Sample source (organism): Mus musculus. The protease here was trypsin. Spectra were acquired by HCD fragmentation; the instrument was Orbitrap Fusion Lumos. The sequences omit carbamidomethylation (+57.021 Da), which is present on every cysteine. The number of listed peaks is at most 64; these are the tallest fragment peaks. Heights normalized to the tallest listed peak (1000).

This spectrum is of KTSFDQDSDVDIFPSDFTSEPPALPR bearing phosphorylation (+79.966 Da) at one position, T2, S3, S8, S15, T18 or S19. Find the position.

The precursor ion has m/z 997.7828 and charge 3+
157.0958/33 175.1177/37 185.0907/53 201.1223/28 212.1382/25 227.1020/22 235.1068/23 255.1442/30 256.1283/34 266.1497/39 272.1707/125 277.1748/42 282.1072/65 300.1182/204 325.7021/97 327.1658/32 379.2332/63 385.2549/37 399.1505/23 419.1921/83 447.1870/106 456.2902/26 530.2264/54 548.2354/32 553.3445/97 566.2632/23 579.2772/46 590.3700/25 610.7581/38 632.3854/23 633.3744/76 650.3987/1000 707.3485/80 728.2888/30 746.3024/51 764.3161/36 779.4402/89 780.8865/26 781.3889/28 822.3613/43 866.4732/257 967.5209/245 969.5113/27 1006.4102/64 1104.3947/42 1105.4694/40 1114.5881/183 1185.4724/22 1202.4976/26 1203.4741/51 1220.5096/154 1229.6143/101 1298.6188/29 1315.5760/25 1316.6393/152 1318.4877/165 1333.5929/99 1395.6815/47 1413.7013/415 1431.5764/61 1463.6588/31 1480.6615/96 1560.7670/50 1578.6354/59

The peptide is KTSFDQDS[Phospho]DVDIFPSDFTSEPPALPR; the site is S8. Compatible with b5 at 579.2772 and b7 at 822.3613: S8. Not compatible: S3. The observation of b5 at 579.2772 and b7 at 822.3613 is consistent with S8 and inconsistent with T2. Supporting ion data: y12 at 1316.6393, b11 at 1318.4877 and y13 at 1413.7013. Fit: S8, not S15.

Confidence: 99%
Peak assignments: y6 = 650.3987; y13 = 1413.7013; y8 = 866.4732; y9 = 967.5209; int. PSD = 300.1182; y10 = 1114.5881; b11 = 1318.4877; b11-98 = 1220.5096; y12 = 1316.6393; y2 = 272.1707; int. FPSD = 447.1870; y11 = 1229.6143; b12-98 = 1333.5929; y5 = 553.3445; y6^2+ = 325.7021; b13-98 = 1480.6615; y7 = 779.4402; y6-17 = 633.3744; int. PSD-18 = 282.1072; b9-98 = 1006.4102; int. PPAL = 379.2332; b12 = 1431.5764; b13 = 1578.6354; int. PS = 185.0907; y14 = 1560.7670; y13-18 = 1395.6815; b5 = 579.2772; b7 = 822.3613; y5^2+ = 277.1748; b9 = 1104.3947; b10-98 = 1105.4694; int. PPA = 266.1497; b11-98^2+ = 610.7581; y1 = 175.1177; y3 = 385.2549; int. PS-28 = 157.0958; int. PSDFT = 548.2354; y2-17 = 255.1442; y14^2+ iso1 = 781.3889; y14^2+ = 780.8865; y4 = 456.2902; b2-18 = 212.1382; int. SF = 235.1068; int. EP = 227.1020